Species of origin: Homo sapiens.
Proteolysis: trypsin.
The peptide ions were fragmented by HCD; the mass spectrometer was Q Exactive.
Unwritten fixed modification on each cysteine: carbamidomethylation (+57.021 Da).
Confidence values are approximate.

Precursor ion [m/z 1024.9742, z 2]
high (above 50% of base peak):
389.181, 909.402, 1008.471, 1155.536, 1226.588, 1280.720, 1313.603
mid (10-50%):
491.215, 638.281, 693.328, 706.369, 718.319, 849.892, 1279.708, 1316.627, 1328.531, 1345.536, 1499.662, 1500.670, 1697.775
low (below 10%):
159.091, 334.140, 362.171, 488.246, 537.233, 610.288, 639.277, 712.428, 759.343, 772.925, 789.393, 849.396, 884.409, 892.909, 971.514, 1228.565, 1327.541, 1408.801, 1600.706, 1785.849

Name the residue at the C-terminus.
It is arginine (R).

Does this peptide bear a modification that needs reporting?
No reportable modification.

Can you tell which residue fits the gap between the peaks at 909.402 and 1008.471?
The difference is 99.069, which corresponds to valine (V), residue mass 99.068.

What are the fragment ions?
{"693.328": "y6", "909.402": "y8 +TD", "1008.471": "y9 +V", "1155.536": "y10 +F", "1313.603": "y12 +SA", "1697.775": "y15 +PTW", "849.396": "y15(2+)", "892.909": "y16(2+) +S", "334.140": "b3-18", "718.319": "b6-18", "159.091": "W immonium"}

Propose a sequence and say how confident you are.
YTSPTWSAFVTDSSWSAR
Reliability: 99%

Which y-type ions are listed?
y6, y8, y9, y10, y12, y15 and y16.